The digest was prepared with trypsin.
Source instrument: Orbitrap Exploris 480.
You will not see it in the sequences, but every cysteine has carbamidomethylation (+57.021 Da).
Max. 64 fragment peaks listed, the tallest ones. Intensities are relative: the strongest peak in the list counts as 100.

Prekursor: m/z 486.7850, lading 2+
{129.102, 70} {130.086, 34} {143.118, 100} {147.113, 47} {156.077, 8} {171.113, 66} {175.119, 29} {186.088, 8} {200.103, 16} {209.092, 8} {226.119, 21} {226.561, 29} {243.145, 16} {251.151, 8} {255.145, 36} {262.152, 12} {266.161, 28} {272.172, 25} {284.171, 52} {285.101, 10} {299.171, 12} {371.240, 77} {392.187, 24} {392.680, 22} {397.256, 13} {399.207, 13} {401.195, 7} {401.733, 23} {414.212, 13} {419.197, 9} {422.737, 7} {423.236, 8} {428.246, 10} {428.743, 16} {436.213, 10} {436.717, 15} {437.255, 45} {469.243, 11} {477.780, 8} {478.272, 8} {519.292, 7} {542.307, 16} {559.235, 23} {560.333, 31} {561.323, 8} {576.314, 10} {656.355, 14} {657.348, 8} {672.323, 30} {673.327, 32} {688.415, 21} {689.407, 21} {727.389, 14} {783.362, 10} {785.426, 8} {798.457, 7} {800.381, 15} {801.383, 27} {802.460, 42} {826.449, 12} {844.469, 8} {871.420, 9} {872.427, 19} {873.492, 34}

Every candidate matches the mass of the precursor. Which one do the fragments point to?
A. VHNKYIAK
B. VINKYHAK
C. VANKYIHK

VANKYIHK, choice C.

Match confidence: confident, 99%
Annotation: 129.102 is y1-H2O, 130.086 is y1-NH3, 143.118 is a2, 147.113 is y1, 171.113 is b2, 186.088 is int AN, 243.145 is int NK, 251.151 is int IH, 266.161 is y2-H2O, 284.171 is y2, 397.256 is y3, 401.733 is y6^2+, 414.212 is int YIH, 428.743 is y7-NH3^2+, 437.255 is y7^2+, 477.780 is p-H2O^2+, 478.272 is p-NH3^2+, 519.292 is int NKYI, 542.307 is y4-H2O, 576.314 is b5, 688.415 is y5, 689.407 is b6, 785.426 is y6-NH3, 798.457 is a7, 802.460 is y6, 826.449 is b7, 873.492 is y7